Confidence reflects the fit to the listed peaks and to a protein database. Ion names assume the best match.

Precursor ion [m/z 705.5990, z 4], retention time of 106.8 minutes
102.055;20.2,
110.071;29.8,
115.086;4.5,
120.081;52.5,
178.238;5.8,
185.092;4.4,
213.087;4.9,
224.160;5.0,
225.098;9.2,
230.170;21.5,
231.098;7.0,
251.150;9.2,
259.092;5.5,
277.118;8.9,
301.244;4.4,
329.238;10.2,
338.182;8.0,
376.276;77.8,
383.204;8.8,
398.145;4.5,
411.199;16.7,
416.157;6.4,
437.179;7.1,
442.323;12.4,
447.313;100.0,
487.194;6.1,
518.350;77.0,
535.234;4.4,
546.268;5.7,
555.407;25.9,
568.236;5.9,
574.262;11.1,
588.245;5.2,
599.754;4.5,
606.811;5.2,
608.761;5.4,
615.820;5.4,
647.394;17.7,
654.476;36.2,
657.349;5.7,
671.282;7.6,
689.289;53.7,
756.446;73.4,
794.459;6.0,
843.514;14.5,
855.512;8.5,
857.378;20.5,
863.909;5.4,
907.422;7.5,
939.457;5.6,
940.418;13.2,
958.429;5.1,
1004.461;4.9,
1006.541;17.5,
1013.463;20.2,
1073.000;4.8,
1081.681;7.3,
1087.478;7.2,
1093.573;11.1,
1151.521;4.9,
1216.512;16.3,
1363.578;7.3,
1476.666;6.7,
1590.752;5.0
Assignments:
* 376.276 = y1 +K(+229.16)
* 447.313 = y2 +A
* 224.160 = y2^2
* 518.350 = y3 +A
* 647.394 = y4 +E
* 794.459 = y5 +F
* 1006.541 = y7 +PD
* 1093.573 = y8 +S
* 615.820 = y9^2 +H
* 411.199 = b4
* 574.262 = b5 +Y
* 689.289 = b6 +D
* 857.378 = b8 +PA
* 958.429 = b9 +T
* 1087.478 = b10 +E
* 1216.512 = b11 +E
* 608.761 = b11^2
* 1363.578 = b12 +F
* 1476.666 = b13 +I
* 863.909 = b15^2 +LH
* 907.422 = b16^2 +S
* 1013.463 = b18^2 +PD
* 1151.521 = b20^2 +FE
* 606.811 = y9-H2O^2
* 185.092 = b2-H2O
* 671.282 = b6-H2O
* 940.418 = b9-H2O
* 535.234 = b10-H2O^2
* 599.754 = b11-H2O^2
* 1004.461 = b18-H2O^2
* 383.204 = a4
* 546.268 = a5
* 213.087 = int DP
* 225.098 = int HS
* 231.098 = int TE
* 251.150 = int LH
* 259.092 = int EE
* 277.118 = int EF
* 338.182 = int LHS
* 416.157 = int HYD
* 437.179 = int HSPD
* 487.194 = int AHYD
* 102.055 = E immonium
* 110.071 = H immonium
* 120.081 = F immonium
* 230.170 = intact tag
Interpretation: TTAHYDPATEEFILHSPDFEAAK(+229.16)
ID confidence: confident
Modifications: a TMT 6/10/11-plex tag on K23 | Precursor error: +0.6 ppm | Bond coverage: 17 of 22 | From protein: Acyl-coenzyme A oxidase (ACOX3, A0ABI7Z2U2) | Species: Felis catus | Observed mass: 2818.367 Da

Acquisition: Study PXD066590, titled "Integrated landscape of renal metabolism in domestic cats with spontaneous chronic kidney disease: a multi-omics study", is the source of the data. The sample was taken from Felis catus. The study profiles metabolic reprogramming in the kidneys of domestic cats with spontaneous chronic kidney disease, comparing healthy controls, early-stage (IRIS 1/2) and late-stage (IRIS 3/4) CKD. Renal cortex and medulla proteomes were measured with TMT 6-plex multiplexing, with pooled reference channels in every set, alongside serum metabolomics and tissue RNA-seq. Conditions of this sample: material: kidney medulla. Proteins were subjected to digestion with trypsin. Instrument: Orbitrap Fusion Lumos.